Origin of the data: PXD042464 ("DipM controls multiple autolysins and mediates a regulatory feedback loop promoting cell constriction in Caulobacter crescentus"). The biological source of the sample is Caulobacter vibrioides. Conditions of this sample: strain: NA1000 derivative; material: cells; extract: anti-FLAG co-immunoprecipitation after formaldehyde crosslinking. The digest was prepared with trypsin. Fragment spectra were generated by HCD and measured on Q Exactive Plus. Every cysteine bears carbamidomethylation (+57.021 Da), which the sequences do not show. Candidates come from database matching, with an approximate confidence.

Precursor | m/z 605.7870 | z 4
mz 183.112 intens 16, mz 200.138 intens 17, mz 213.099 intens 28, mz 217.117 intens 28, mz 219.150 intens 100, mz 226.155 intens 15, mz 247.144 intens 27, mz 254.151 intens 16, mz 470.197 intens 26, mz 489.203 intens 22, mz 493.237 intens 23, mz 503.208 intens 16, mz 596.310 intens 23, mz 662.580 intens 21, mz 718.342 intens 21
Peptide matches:
1. FVAATDAGHDEHLAPGVYVDAAGH (weak)
Measured neutral mass: 2419.119 Da
Peak annotations:
m/z 213.099: y2
m/z 219.150: a2
m/z 247.144: b2
m/z 254.151: PGV internal
m/z 470.197: y5
m/z 493.237: y10++
m/z 718.342: b14++